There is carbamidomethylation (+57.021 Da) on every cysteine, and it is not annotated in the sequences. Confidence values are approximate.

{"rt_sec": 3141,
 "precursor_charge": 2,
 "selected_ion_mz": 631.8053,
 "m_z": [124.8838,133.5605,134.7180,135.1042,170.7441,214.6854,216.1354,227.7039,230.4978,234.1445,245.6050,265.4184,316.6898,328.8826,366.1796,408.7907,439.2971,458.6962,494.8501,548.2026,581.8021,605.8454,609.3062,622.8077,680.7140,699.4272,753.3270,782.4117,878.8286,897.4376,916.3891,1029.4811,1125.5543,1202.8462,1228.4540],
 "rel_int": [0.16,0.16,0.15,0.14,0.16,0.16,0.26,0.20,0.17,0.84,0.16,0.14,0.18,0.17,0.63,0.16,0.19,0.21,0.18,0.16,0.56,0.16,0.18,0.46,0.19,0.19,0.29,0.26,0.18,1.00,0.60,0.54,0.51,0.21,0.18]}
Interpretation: HK(succ)DGTNYLSK
Confidence in the match: 0.99
Cleavages seen: 6 of 9
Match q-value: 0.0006
Measured neutral mass: 1261.596 Da
Fragment matches: [(216.1354, "y2-H2O"), (234.1445, "y2"), (366.1796, "b2"), (458.6962, "b7^2"), (622.8077, "parent-H2O^2"), (753.3270, "b6"), (782.4117, "y7"), (897.4376, "y8"), (916.3891, "b7"), (1029.4811, "b8"), (1125.5543, "y9")]

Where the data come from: Organism: Saccharomyces cerevisiae. Mitoplast proteins acetone-precipitated, reduced, alkylated, trypsin-digested, oxidised with H2O2, C18 SPE; 5% kept for protein background, 95% enriched with anti-succinyllysine antibody resin; LC-MS/MS on LTQ Orbitrap Elite. Conditions of this sample: material: mitochondria (mitoplasts); genotype: wild type; extract: anti-succinyllysine enrichment. The sample was digested using trypsin. Measured on LTQ Orbitrap Elite (HCD).